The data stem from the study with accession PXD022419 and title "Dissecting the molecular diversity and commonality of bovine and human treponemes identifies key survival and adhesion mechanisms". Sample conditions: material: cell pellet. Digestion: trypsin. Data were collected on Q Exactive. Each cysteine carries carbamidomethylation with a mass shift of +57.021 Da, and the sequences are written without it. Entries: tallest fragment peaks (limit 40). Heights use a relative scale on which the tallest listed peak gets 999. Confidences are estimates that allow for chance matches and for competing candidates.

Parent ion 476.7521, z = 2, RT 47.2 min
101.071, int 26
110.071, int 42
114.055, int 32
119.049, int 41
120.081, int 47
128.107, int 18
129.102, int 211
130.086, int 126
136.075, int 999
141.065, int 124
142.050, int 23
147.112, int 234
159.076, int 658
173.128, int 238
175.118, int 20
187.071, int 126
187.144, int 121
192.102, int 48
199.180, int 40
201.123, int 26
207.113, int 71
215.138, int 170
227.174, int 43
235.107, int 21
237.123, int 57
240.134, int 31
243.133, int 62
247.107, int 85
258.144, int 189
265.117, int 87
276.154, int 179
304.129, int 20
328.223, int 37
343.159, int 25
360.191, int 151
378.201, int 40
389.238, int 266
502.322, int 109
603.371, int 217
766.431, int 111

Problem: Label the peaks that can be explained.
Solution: 129.102 -> y1-18 | 130.086 -> y1-17 | 136.075 -> Y immonium | 147.112 -> y1 | 159.076 -> a2 | 187.071 -> b2 | 187.144 -> internal TI-28 | 199.180 -> internal IL-28 | 207.113 -> internal AY-28 | 215.138 -> internal TI | 227.174 -> internal IL | 235.107 -> internal AY | 237.123 -> internal YT-28 | 243.133 -> internal LE | 247.107 -> internal YT-18 | 258.144 -> y2-18 | 265.117 -> internal YT | 276.154 -> y2 | 328.223 -> internal TIL | 360.191 -> internal YTI-18 | 378.201 -> internal YTI | 389.238 -> y3 | 502.322 -> y4 | 603.371 -> y5 | 766.431 -> y6

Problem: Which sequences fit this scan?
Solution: DAYTILEK, 0.99

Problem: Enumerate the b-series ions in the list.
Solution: b2.

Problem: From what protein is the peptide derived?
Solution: Tetratricopeptide repeat protein (HMPREF9195_02019, A0AA87NKH3, Treponema medium), residues 92 to 99.

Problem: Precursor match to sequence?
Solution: Computed m/z 476.7529, giving -1.7 ppm error.